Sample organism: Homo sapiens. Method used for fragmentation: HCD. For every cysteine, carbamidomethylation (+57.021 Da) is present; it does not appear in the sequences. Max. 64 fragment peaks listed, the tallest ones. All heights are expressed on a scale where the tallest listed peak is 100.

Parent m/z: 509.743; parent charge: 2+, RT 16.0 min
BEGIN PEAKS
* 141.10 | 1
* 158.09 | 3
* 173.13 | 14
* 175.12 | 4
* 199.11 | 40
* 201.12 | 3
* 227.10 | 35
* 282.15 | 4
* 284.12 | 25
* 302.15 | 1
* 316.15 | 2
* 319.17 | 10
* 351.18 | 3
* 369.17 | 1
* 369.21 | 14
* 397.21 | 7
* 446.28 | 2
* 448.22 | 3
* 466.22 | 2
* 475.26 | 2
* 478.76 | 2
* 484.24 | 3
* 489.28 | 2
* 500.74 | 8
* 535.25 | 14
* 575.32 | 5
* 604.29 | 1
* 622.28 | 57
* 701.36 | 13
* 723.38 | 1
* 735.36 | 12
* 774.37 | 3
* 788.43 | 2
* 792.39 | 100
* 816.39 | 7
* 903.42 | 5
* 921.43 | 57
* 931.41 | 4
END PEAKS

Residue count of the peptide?
It contains 10 residues.

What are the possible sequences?
* PEGLSSESGR - confident

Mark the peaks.
158.09 [y1-NH3] | 173.13 [int LS-CO] | 175.12 [y1] | 199.11 [a2] | 201.12 [int LS] | 227.10 [b2] | 284.12 [b3] | 302.15 [y3-NH3] | 319.17 [y3] | 369.21 [a4] | 397.21 [b4] | 448.22 [y4] | 484.24 [b5] | 500.74 [prec-H2O++] | 535.25 [y5] | 622.28 [y6] | 735.36 [y7] | 774.37 [y8-H2O] | 792.39 [y8] | 903.42 [y9-H2O] | 921.43 [y9]

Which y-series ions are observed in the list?
y1, y3, y4, y5, y6, y7, y8 and y9.